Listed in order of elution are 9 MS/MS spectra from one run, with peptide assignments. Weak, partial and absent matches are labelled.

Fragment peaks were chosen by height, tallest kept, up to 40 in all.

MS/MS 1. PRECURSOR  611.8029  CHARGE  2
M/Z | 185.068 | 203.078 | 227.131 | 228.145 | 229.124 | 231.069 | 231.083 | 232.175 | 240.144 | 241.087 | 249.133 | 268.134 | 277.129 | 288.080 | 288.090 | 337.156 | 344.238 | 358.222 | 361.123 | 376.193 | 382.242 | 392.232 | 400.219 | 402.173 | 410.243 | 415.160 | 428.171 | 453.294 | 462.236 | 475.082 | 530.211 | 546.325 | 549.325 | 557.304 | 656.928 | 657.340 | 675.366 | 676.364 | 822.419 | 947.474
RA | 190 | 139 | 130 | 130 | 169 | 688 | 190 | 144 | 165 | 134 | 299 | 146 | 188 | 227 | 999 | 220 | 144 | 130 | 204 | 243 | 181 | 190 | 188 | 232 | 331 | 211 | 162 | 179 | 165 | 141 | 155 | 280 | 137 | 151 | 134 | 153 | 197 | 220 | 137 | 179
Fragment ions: 546.325 (y6), 675.366 (y7), 822.419 (y8), 288.080 (b3)
Peptide matches:
1. DDGIFEVKATAG 90%

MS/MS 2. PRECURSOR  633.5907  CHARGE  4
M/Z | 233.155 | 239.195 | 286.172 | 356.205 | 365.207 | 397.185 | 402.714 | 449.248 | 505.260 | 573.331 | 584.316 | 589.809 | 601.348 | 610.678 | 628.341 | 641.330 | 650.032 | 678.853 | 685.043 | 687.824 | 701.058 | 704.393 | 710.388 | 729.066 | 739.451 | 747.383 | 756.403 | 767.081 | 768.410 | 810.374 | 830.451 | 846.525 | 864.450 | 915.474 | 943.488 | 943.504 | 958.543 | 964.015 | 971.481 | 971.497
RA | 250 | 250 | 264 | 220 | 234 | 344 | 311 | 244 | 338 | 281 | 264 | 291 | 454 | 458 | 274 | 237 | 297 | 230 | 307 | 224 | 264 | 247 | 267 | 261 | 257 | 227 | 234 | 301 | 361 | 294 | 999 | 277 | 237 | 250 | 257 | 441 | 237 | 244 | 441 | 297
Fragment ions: 628.341 (b6), 756.403 (b7), 971.497 (b10), 830.451 (b16²⁺), 610.678 (b18³⁺), 729.066 (b22³⁺), 767.081 (b23³⁺), 943.504 (y19-H2O²⁺), 397.185 (b4-NH3), 964.015 (b19-NH3²⁺)
Peptide matches:
1. DARALTQTGGPHVKARVANPSGNLT 90%

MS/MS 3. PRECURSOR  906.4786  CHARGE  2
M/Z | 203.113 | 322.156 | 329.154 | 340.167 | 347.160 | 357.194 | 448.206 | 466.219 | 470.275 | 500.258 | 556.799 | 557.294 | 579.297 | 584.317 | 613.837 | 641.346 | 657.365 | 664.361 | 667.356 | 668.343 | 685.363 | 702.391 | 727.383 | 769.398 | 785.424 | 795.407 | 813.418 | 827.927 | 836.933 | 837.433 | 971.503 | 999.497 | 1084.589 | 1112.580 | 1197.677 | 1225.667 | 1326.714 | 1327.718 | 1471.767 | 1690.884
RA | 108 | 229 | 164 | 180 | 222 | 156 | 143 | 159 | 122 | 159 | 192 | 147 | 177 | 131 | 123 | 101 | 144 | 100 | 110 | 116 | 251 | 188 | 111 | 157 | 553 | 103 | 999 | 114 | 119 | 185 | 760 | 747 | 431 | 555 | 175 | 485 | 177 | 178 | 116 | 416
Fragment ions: 785.424 (y8), 1197.677 (y12), 1326.714 (b13), 1327.718 (b13 13C)
Peptide matches:
1. DGILSERGKALVSGVSSH 50%

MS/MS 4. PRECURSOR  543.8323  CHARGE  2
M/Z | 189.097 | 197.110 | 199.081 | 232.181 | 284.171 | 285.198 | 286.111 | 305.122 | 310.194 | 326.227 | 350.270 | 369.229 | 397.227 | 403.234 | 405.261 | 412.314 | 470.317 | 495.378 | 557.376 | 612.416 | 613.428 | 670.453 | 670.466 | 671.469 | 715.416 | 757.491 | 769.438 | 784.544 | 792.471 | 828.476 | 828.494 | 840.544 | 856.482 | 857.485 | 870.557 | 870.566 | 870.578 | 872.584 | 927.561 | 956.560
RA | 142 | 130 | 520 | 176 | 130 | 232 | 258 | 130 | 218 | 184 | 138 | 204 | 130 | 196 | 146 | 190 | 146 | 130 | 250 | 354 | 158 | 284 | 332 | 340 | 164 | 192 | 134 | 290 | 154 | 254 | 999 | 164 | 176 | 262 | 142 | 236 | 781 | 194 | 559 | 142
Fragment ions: 557.376 (y5), 670.466 (y6), 870.578 (y8), 856.482 (b8), 828.494 (a8)
Peptide matches:
1. DTSLIRGLVL 90%

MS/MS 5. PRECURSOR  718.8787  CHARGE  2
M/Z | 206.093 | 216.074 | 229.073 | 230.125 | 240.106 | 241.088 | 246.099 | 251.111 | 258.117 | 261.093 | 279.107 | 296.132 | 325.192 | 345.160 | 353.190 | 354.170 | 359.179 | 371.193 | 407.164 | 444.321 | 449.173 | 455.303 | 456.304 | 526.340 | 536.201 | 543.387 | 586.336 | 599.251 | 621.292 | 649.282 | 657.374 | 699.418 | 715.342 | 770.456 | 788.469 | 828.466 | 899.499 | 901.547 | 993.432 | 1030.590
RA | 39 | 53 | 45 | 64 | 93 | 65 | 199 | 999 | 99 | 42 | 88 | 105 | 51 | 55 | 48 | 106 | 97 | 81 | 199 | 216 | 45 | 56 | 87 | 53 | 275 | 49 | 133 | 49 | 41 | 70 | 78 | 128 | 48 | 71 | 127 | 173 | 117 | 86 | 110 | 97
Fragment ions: 444.321 (y4), 543.387 (y5), 788.469 (y7), 901.547 (y8), 1030.590 (y9), 407.164 (b3), 536.201 (b4), 649.282 (b5), 993.432 (b8), 621.292 (a5), 345.160 (internal-MNV), 371.193 (internal-QEL)
Peptide matches:
1. DYQELMNVKLAL 90%

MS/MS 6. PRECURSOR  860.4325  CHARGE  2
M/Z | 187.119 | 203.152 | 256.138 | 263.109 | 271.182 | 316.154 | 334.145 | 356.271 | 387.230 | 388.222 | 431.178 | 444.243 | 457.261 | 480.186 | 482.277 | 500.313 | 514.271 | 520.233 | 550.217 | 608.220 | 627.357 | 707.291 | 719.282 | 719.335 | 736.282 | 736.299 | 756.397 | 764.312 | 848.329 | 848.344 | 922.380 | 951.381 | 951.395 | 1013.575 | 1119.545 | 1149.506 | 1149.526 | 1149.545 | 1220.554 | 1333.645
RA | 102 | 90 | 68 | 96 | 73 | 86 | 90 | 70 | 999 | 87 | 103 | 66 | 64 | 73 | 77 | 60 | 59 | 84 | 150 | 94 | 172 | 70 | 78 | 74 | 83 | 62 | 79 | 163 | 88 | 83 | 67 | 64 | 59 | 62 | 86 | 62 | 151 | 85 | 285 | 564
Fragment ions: 387.230 (y4), 500.313 (y5), 1013.575 (y10), 316.154 (b3), 431.178 (b4), 707.291 (b6), 764.312 (b7), 1149.526 (b10), 1220.554 (b11), 1333.645 (b12)
Peptide matches:
1. DVTDFEGWKAAIPSAL 90%

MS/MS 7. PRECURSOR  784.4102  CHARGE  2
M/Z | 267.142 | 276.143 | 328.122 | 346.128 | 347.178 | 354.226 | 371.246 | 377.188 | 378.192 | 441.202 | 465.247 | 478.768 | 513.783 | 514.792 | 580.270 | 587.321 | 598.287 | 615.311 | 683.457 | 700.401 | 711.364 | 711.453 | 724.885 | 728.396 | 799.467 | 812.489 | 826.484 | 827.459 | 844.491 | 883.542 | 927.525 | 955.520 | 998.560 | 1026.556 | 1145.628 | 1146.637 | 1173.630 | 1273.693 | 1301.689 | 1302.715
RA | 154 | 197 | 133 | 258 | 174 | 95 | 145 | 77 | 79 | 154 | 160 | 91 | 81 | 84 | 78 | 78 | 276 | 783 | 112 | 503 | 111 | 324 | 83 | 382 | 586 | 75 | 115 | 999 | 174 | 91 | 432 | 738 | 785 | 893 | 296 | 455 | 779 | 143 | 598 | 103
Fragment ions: 346.128 (b3), 615.311 (b5), 728.396 (b6), 827.459 (b7), 955.520 (b8), 1026.556 (b9), 513.783 (b9²⁺), 1173.630 (b10), 587.321 (b10²⁺), 1301.689 (b11), 724.885 (b12²⁺), 377.188 (y3-H2O), 441.202 (b4-H2O), 598.287 (b5-NH3), 711.364 (b6-NH3), 700.401 (a6), 799.467 (a7), 927.525 (a8), 998.560 (a9), 1145.628 (a10), 1273.693 (a11)
Peptide matches:
1. DETLRLVQAFQFT 99%

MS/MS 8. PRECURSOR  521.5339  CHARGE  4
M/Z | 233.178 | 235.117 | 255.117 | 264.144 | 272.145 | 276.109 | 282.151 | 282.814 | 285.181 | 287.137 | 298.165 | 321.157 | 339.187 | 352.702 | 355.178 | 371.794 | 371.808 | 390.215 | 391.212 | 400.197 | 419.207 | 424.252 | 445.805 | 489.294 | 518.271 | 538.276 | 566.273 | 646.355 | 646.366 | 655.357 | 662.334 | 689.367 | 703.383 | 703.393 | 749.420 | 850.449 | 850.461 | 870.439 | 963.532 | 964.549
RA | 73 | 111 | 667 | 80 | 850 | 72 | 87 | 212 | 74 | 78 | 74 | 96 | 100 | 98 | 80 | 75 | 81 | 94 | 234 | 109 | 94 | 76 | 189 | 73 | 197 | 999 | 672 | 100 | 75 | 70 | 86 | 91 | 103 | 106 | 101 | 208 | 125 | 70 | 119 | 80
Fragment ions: 390.215 (y4), 518.271 (y5), 646.366 (y6), 703.383 (y7), 850.449 (y8), 963.532 (y9), 419.207 (b3), 566.273 (b4), 391.212 (a3), 538.276 (a4), 287.137 (internal-QGT)
Peptide matches:
1. DRFFPLSGSLIFGKQGTGR 90%

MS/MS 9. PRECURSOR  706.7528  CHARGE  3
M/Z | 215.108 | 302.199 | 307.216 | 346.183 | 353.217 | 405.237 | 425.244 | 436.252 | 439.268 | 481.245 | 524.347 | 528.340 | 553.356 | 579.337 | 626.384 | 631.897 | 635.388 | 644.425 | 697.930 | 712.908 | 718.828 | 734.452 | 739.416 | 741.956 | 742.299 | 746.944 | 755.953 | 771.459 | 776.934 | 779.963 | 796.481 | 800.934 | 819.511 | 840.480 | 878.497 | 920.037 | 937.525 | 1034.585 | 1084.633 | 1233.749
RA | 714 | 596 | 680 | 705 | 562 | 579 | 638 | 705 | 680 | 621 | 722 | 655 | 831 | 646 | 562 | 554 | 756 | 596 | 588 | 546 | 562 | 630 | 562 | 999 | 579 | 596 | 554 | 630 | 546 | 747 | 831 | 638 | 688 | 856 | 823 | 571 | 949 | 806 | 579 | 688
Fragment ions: 635.388 (y17³⁺), 840.480 (b8), 937.525 (b17²⁺), 878.497 (b16-NH3²⁺)
Peptide matches:
1. DVLSTKPVLNKLTVYTTLI 60%

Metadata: Recorded for this sample: organism: adeno-associated virus (recombinant vector); strain: AAV serotype 5; material: purified recombinant AAV vector preparation. Protease for the digest: Asp-N. Data were collected on timsTOF fleX MALDI-2.